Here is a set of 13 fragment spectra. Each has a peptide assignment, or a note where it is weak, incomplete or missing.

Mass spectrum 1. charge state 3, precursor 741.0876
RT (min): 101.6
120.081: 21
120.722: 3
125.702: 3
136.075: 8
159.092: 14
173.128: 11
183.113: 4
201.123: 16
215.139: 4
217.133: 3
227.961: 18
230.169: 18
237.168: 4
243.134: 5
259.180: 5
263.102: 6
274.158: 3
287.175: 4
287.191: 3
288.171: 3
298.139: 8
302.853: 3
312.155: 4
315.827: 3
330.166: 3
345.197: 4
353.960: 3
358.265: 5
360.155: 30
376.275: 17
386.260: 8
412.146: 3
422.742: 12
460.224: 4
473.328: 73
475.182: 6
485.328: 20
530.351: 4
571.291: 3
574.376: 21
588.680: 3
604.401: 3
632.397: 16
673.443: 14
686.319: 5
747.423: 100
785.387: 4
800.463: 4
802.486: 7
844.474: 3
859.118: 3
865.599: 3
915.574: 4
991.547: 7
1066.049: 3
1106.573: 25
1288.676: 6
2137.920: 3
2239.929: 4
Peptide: [TMT6plex]-GVVFDPFDLSLEVTPK[TMT6plex]
Estimated confidence: 99%
Mass error: -1.7 ppm
Protein: LD10780p (Dmel\CG12325, Q5U0X8)
Annotated peaks:
120.081: Imm-F
173.128: LS-CO internal
183.113: LS-H2O internal
201.123: LS internal
215.139: LE-CO internal
230.169: cleaved tag
237.168: y2^2
243.134: LE internal
263.102: FD internal
287.191: b1
312.155: SLE-H2O internal
330.166: SLE internal
358.265: a2
360.155: FDP internal
376.275: y1
386.260: b2
473.328: y2
475.182: DPFD internal
485.328: b3
574.376: y3
604.401: a4
632.397: b4
673.443: y4
747.423: b5
802.486: y5
844.474: b6
915.574: y6
991.547: b7
1106.573: b8
1288.676: b10-H2O

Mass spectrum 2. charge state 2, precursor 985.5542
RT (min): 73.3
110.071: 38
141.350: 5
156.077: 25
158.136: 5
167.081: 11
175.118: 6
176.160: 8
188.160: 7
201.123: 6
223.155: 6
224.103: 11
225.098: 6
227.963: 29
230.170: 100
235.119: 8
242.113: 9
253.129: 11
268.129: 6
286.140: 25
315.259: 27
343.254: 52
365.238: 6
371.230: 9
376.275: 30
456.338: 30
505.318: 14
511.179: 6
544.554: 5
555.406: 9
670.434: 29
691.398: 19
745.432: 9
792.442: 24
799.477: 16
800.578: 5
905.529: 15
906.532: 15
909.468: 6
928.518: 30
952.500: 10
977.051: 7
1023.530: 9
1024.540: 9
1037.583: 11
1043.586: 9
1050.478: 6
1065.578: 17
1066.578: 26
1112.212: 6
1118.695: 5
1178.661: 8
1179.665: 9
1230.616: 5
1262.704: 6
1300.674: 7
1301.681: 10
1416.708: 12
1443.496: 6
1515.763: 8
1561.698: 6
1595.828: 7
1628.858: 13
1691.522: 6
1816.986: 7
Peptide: [TMT6plex]-ILVDEEHLTWEK[TMT6plex]
Estimated confidence: 99%
Mass error: +0.6 ppm
Protein: Glycogen phosphorylase (Glyp, Q9XTL9)
Annotated peaks:
110.071: Imm-H
230.170: cleaved tag
315.259: a1
343.254: b1
376.275: y1
456.338: b2
505.318: y2
511.179: DEEH internal
555.406: b3
670.434: b4
691.398: y3
792.442: y4
799.477: b5
905.529: y5
906.532: y5 M+1
928.518: b6
1037.583: a7
1065.578: b7
1178.661: b8
1179.665: b8 M+1
1300.674: y8
1301.681: y8 M+1

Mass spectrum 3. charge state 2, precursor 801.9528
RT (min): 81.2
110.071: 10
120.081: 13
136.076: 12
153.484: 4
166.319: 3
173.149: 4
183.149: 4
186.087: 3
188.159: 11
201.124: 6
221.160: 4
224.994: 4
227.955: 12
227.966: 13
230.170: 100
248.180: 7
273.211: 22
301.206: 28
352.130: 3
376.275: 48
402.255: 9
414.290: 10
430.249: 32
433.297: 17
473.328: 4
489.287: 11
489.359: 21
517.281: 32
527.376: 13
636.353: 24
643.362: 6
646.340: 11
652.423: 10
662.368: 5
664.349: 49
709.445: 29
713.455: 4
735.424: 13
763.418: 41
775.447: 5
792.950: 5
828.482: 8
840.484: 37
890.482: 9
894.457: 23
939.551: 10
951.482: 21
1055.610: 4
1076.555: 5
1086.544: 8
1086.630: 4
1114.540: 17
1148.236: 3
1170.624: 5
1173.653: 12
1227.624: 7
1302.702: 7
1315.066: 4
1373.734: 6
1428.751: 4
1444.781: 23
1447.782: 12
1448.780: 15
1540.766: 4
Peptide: [TMT6plex]-AESFVMGYLK[TMT6plex]
Estimated confidence: 99%
Mass error: +1.1 ppm
Protein: RE33833p (RpL7-like, Q8SYU2)
Annotated peaks:
120.081: Imm-F
136.076: Imm-Y
230.170: cleaved tag
273.211: a1
301.206: b1
352.130: MGY internal
376.275: y1
402.255: a2
430.249: b2
489.287: a3
489.359: y2
517.281: b3
636.353: a4
646.340: b4-H2O
652.423: y3
664.349: b4
709.445: y4
735.424: a5
763.418: b5
792.950: prec-H2O^2
840.484: y5
894.457: b6
939.551: y6
951.482: b7
1086.544: a8
1114.540: b8
1173.653: y8
1227.624: b9
1302.702: y9

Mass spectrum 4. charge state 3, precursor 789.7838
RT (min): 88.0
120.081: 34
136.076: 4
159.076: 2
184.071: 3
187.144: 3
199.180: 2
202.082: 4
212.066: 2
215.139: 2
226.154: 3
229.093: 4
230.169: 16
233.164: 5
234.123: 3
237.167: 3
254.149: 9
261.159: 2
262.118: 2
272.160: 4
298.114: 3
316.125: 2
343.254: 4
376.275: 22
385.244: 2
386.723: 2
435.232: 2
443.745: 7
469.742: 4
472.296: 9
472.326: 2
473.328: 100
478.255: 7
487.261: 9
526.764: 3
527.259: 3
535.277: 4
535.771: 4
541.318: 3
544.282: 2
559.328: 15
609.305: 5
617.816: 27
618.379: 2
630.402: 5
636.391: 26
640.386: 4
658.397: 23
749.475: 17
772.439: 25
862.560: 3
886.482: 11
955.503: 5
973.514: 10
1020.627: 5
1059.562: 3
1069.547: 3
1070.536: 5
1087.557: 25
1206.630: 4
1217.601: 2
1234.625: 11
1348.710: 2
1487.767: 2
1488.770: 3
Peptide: [TMT6plex]-LESVNNSNFIGTILYPK[TMT6plex]
Estimated confidence: 99%
Mass error: +1.9 ppm
Protein: Staphylococcal nuclease domain-containing protein 1 (Tudor-SN, Q9W0S7)
Annotated peaks:
120.081: Imm-F
136.076: Imm-Y
159.076: GT internal
184.071: NS-H2O internal
187.144: TI-CO internal
202.082: NS internal
215.139: TI internal
229.093: NN internal
230.169: cleaved tag
233.164: FI-CO internal
234.123: NF-CO internal
237.167: y2^2
254.149: IGT-H2O internal
261.159: FI internal
262.118: NF internal
272.160: IGT internal
298.114: NNS-H2O internal
316.125: NNS internal
343.254: b1
376.275: y1
385.244: IGTI internal
472.296: b2
473.328: y2
541.318: b3-H2O
559.328: b3
618.379: y3-H2O
630.402: a4
636.391: y3
640.386: b4-H2O
658.397: b4
749.475: y4
772.439: b5
862.560: y5
886.482: b6
955.503: b7-H2O
973.514: b7
1020.627: y7
1059.562: a8
1069.547: b8-H2O
1070.536: b8-NH3
1087.557: b8
1206.630: a9
1217.601: b9-NH3
1234.625: b9
1487.767: b12-H2O
1488.770: b12-H2O M+1

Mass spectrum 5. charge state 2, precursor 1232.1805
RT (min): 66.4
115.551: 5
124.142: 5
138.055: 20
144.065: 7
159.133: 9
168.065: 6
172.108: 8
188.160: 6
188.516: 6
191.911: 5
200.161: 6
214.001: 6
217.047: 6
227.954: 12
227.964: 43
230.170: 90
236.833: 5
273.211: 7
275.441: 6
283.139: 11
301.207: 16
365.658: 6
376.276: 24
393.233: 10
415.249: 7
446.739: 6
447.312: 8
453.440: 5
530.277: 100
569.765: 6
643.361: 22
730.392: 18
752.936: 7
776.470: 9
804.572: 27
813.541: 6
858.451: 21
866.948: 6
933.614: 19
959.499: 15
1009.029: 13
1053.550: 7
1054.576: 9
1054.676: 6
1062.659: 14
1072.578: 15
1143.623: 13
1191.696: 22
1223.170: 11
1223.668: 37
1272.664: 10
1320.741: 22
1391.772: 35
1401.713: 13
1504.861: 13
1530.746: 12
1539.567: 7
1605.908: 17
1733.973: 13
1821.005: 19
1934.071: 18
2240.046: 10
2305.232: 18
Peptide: [TMT6plex]-ANDLSQTLAEEEEK[TMT6plex]AK[TMT6plex]
Estimated confidence: 99%
Mass error: -0.3 ppm
Annotated peaks:
230.170: cleaved tag
273.211: a1
301.207: b1
376.276: y1
415.249: b2
447.312: y2
530.277: b3
643.361: b4
730.392: b5
752.936: y9^2
804.572: y3
858.451: b6
933.614: y4
959.499: b7
1009.029: b14^2
1054.576: b8-H2O
1062.659: y5
1072.578: b8
1143.623: b9
1191.696: y6
1223.170: prec-H2O^2
1223.668: prec-NH3^2
1272.664: b10
1320.741: y7
1391.772: y8
1401.713: b11
1504.861: y9
1530.746: b12
1605.908: y10
1733.973: y11
1821.005: y12
1934.071: y13

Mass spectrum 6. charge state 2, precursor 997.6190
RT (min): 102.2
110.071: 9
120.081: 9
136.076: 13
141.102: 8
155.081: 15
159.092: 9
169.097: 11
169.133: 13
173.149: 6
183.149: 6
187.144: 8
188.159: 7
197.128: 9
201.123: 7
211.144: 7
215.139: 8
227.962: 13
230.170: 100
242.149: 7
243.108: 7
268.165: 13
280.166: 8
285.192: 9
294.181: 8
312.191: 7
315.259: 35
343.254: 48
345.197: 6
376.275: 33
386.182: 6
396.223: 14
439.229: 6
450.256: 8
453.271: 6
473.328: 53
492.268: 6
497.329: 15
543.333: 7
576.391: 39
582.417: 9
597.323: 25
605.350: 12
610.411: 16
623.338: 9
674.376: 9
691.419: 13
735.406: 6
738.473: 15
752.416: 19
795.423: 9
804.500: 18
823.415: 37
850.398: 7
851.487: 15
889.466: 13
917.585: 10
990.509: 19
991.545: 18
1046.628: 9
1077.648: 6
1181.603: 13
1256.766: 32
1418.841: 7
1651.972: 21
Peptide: [TMT6plex]-LPGIQPLEILDSIK[TMT6plex]
Estimated confidence: 99%
Mass error: +0.3 ppm
Protein: E1 ubiquitin-activating enzyme (Uba1, Q8T0L3)
Annotated peaks:
230.170: cleaved tag
268.165: PGI internal
315.259: a1
343.254: b1
376.275: y1
396.223: PGIQ internal
453.271: PLEI internal
497.329: b3
576.391: y3
582.417: a4
610.411: b4
691.419: y4
738.473: b5
804.500: y5
917.585: y6
1046.628: y7
1077.648: b8
1256.766: y9
1418.841: b11
1651.972: y13

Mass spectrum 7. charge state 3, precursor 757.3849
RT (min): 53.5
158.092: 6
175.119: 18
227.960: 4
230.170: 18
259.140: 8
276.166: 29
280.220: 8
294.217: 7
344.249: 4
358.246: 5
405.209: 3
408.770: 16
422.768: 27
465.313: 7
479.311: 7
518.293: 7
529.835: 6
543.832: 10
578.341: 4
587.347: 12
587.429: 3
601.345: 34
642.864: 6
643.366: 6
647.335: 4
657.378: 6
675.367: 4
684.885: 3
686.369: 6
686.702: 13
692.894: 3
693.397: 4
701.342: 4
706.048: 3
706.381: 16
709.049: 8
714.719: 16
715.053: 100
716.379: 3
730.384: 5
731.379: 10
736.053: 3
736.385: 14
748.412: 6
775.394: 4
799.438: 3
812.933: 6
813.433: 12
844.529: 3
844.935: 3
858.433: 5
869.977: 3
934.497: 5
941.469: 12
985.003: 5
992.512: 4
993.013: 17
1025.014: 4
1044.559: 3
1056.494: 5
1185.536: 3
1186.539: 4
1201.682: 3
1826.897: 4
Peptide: [TMT6plex]-K[TMT6plex]QELEDM[Oxidation]M[Oxidation]QELETR
Estimated confidence: 99%
Mass error: -0.3 ppm
Annotated peaks:
158.092: y1-NH3
175.119: y1
230.170: cleaved tag
259.140: y2-NH3
276.166: y2
294.217: b1^2
358.246: b2^2
405.209: y3
422.768: b3^2
479.311: b4^2
518.293: y4
543.832: b5^2
587.429: b1
601.345: b6^2
647.335: y5
736.053: prec-CH4SO^3
775.394: y6
844.529: b3
858.433: y7-CH4SO
1201.682: b6

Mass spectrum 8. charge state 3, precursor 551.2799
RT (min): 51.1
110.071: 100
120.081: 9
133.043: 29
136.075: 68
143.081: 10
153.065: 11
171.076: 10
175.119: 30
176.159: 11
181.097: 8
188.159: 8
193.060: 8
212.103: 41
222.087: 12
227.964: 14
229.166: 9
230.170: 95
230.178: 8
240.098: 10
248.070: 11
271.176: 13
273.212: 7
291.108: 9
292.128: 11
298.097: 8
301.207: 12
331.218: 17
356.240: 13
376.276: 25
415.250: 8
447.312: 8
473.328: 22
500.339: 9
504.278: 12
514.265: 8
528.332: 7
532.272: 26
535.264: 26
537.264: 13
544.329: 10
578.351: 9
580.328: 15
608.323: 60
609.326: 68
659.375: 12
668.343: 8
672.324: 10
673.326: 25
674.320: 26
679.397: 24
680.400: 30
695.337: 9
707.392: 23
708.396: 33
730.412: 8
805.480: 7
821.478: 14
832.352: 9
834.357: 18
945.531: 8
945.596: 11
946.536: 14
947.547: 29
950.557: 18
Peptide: [TMT6plex]-TYGGVLC[Carbamidomethyl]HSC[Carbamidomethyl]LR
Estimated confidence: 99%
Mass error: +0.3 ppm
Annotated peaks:
110.071: Imm-H
133.043: Imm-C(cam)
136.075: Imm-Y
175.119: y1
230.170: cleaved tag
271.176: y2-NH3
331.218: b1
535.264: y4
580.328: a4
608.323: b4
672.324: y5
679.397: a5
707.392: b5
832.352: y6

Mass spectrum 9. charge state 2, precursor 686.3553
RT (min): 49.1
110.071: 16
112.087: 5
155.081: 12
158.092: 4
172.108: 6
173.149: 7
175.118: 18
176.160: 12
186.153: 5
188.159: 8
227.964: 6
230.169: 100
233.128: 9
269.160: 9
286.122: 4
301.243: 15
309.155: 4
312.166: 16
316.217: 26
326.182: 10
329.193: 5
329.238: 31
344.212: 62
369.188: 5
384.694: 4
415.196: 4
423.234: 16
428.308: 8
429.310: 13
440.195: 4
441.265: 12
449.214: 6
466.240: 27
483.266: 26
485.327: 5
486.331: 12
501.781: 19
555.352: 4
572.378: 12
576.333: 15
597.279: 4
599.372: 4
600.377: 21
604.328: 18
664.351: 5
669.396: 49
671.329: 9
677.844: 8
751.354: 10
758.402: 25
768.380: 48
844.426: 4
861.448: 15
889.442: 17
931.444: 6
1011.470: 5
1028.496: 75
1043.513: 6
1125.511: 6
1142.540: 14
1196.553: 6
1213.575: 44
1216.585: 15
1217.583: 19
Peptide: [TMT6plex]-NPYPGMPGPGR
Estimated confidence: 99%
Mass error: -0.5 ppm
Protein: IGF-II mRNA-binding protein, isoform L (Imp, M9NF14)
Annotated peaks:
112.087: Imm-R-NH3
155.081: PG internal
158.092: y1-NH3
175.118: y1
230.169: cleaved tag
286.122: PGM internal
309.155: PGPG internal
312.166: y3-NH3
316.217: a1
329.193: y3
344.212: b1
369.188: y4-NH3
384.694: y8^2
415.196: PYPG internal
440.195: PGMPG internal
441.265: b2
466.240: y5-NH3
483.266: y5
576.333: a3
597.279: y6-NH3
604.328: b3
671.329: y7
677.844: prec-NH3^2
751.354: y8-NH3
758.402: b5
768.380: y8
861.448: a6
889.442: b6
931.444: y9
1011.470: y10-NH3
1028.496: y10
1043.513: b8

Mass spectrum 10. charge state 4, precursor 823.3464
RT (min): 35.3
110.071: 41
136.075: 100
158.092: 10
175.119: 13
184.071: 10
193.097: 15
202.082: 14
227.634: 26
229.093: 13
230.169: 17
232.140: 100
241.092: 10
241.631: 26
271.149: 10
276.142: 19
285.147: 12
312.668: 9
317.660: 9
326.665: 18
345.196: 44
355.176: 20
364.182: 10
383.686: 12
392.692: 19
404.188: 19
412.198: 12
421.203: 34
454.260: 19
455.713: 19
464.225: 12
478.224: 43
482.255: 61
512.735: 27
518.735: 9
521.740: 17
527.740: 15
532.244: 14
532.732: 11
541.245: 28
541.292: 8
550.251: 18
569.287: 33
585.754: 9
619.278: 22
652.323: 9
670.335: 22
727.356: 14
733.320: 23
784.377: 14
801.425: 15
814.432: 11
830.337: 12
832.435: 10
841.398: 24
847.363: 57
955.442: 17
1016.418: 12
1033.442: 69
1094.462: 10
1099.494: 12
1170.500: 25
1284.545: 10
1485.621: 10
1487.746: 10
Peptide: [TMT6plex]-DHSTGGGNSGYADNNESNNHWNNSQGDGR
Estimated confidence: 99%
Mass error: -0.8 ppm
Protein: Caprin homolog (Capr, Q9I7D3)
Annotated peaks:
110.071: Imm-H
136.075: Imm-Y
158.092: y1-NH3
175.119: y1
184.071: NS-H2O internal
202.082: NS internal
229.093: NN internal
230.169: cleaved tag
232.140: y2
241.631: b2^2
276.142: b3-H2O^2
285.147: b3^2
326.665: b4-H2O^2
345.196: b1
355.176: b5-H2O^2
364.182: b5^2
383.686: b6-H2O^2
392.692: b6^2
404.188: y4
412.198: b7-H2O^2
421.203: b7^2
454.260: a2
478.224: b8^2
482.255: b2
512.735: b9-H2O^2
521.740: b9^2
532.244: y5
541.245: b10-H2O^2
541.292: a3
550.251: b10^2
569.287: b3
585.754: y10^2
619.278: y6
652.323: b4-H2O
670.335: b4
727.356: b5
733.320: y7
784.377: b6
830.337: y8-NH3
841.398: b7
847.363: y8
955.442: b8
1016.418: y9-NH3
1033.442: y9
1099.494: b10
1170.500: y10
1284.545: y11
1485.621: y13

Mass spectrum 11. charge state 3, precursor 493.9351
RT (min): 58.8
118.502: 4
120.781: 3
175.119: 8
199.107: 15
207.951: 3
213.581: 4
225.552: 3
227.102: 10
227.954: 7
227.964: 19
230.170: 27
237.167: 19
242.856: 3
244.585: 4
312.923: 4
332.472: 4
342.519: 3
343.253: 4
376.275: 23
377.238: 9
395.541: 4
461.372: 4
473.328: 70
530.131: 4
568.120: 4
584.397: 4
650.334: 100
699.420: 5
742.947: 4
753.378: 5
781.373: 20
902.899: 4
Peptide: [TMT6plex]-FTGDMPEPK[TMT6plex]
Estimated confidence: 99%
Mass error: -0.7 ppm
Protein: Myosin-VIIa (ck, Q9V3Z6)
Annotated peaks:
199.107: PE-CO internal
227.102: PE internal
230.170: cleaved tag
237.167: y2^2
376.275: y1
377.238: b1
473.328: y2
650.334: b4
699.420: y4
753.378: a5
781.373: b5

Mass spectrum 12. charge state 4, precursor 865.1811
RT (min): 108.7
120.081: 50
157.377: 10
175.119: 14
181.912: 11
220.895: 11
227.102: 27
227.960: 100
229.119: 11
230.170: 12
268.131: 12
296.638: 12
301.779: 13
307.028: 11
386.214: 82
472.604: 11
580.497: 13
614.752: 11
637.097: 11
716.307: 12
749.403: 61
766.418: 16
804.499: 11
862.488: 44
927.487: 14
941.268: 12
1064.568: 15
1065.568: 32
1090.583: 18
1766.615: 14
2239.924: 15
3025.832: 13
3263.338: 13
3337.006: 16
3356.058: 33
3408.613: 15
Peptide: [TMT6plex]-ALGYDLPMVEEGQPDPEFEAILDVVDPNR
Estimated confidence: 60%
Also possible: something else, probability 40%
Annotated peaks:
120.081: Imm-F
175.119: y1
230.170: cleaved tag
386.214: y3
749.403: b5
862.488: b6
927.487: y8
1090.583: b8

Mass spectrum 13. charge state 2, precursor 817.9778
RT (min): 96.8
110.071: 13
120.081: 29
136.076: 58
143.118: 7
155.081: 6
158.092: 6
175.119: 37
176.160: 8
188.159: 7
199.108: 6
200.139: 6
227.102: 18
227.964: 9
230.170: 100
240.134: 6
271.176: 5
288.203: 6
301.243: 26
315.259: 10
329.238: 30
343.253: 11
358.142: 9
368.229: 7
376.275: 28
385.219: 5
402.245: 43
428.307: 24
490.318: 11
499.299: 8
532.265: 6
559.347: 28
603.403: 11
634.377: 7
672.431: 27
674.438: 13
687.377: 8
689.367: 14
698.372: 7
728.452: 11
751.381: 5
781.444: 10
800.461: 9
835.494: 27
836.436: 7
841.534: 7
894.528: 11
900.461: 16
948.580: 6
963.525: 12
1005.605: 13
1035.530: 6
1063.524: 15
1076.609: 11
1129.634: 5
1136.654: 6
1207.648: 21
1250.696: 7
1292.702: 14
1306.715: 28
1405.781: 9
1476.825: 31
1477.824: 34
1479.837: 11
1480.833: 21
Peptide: [TMT6plex]-VVMLYLGLDNIR
Estimated confidence: 99%
Mass error: -1.1 ppm
Protein: Aspartate--tRNA ligase, cytoplasmic (AspRS, Q9XYM1)
Annotated peaks:
136.076: Imm-Y
158.092: y1-NH3
175.119: y1
230.170: cleaved tag
271.176: y2-NH3
288.203: y2
301.243: a1
329.238: b1
385.219: y3-NH3
402.245: y3
428.307: b2
559.347: b3
672.431: b4
687.377: y6
800.461: y7
835.494: b5
948.580: b6
963.525: y8
1005.605: b7
1076.609: y9
1207.648: y10
1306.715: y11

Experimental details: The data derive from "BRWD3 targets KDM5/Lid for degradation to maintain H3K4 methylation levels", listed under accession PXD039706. The analysed material came from Drosophila melanogaster. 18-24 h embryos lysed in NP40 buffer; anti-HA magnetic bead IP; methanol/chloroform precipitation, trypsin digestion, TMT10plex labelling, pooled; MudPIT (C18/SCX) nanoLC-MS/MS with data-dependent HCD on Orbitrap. The sample: material: embryos; time: 18-24 h after egg laying; extract: anti-HA immunoprecipitation; mixed conditions: BRWD3-HA IP and Oregon-R control IP, 3 replicates each. For digestion, trypsin was used. The instrument in this experiment was Orbitrap Fusion; ions were fragmented by HCD.